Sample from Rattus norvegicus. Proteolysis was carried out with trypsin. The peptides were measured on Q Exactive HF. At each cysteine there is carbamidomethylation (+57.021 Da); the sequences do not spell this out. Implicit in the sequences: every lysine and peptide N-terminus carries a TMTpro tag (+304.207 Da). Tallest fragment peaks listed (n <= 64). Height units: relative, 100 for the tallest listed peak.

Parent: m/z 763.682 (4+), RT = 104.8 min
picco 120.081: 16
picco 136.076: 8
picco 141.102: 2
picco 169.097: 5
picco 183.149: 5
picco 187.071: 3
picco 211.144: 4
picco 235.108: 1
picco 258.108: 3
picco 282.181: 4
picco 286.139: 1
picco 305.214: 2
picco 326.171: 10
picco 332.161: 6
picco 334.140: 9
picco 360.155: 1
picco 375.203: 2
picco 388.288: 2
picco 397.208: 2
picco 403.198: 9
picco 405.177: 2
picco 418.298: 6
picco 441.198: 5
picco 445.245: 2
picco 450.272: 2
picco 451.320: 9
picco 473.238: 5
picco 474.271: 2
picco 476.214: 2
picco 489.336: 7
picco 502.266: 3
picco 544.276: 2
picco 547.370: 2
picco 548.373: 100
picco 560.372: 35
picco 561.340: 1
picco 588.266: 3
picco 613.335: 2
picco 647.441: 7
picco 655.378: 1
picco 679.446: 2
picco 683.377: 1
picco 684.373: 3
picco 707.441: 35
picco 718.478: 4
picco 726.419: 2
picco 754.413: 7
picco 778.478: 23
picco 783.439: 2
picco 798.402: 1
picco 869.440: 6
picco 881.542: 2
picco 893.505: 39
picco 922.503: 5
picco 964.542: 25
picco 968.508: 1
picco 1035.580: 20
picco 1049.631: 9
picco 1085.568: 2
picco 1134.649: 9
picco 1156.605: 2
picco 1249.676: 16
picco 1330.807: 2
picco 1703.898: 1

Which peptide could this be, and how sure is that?
IAAFADAAVDPIDFPLAPAYAVPK
How sure: 0.99

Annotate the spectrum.
120.081 imm F
136.076 imm Y
141.102 int AP-CO
169.097 int AP
183.149 int PI-CO
187.071 int AD
211.144 int PI
235.108 int AY
258.108 int ADA
282.181 int PLA
286.139 int AVD
305.214 cleaved tag
326.171 int DPI
332.161 int PAY
334.140 int FAD
360.155 int DFP
403.198 int APAY
405.177 int AFAD
418.298 b1
441.198 int DPID
450.272 int PLAPA
451.320 y1
473.238 int PIDF
489.336 b2
502.266 int PAYAV
548.373 y2
560.372 b3
613.335 int PLAPAY
647.441 y3
679.446 a4
683.377 int PIDFPL
707.441 b4
718.478 y4
778.478 b5
881.542 y5
893.505 b6
964.542 b7
1035.580 b8
1049.631 y7
1134.649 b9
1249.676 b10
1330.807 y10
1703.898 b14-H2O

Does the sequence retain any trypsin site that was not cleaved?
Zero missed sites.

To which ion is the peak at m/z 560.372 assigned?
m/z 560.372 is labelled b3, which refers to the first 3 residues (IAA), charge 1+.

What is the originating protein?
Acetyl-CoA acetyltransferase, mitochondrial (Acat1, P17764), residues 309 to 332.